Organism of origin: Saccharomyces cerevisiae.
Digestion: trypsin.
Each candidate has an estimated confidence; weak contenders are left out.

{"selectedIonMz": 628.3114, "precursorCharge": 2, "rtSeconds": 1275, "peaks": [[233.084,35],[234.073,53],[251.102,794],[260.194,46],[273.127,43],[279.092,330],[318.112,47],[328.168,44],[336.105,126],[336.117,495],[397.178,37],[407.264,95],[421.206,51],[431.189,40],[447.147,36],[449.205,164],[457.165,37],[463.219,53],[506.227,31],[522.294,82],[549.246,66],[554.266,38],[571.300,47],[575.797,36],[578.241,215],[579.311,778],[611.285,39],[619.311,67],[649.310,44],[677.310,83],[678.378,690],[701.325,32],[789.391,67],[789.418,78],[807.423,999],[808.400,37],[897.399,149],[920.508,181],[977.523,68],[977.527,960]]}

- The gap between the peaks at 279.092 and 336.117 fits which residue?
  With a residue mass of 57.021, glycine (G) matches the gap of 57.025.

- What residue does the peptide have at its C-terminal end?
  Lysine, i.e. K.

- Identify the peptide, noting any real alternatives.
  DYGLEVGDFIK 99%

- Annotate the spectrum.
  260.194  y2
407.264  y3
522.294  y4
579.311  y5
678.378  y6
807.423  y7
920.508  y8
977.527  y9
279.092  b2
336.117  b3
449.205  b4
578.241  b5
677.310  b6
789.418  y7-H2O
318.112  b3-H2O
431.189  b4-H2O
251.102  a2
421.206  a4
619.311  precursor-H2O²⁺
463.219  YGLE internal

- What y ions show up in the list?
  y2, y3, y4, y5, y6, y7, y8 and y9.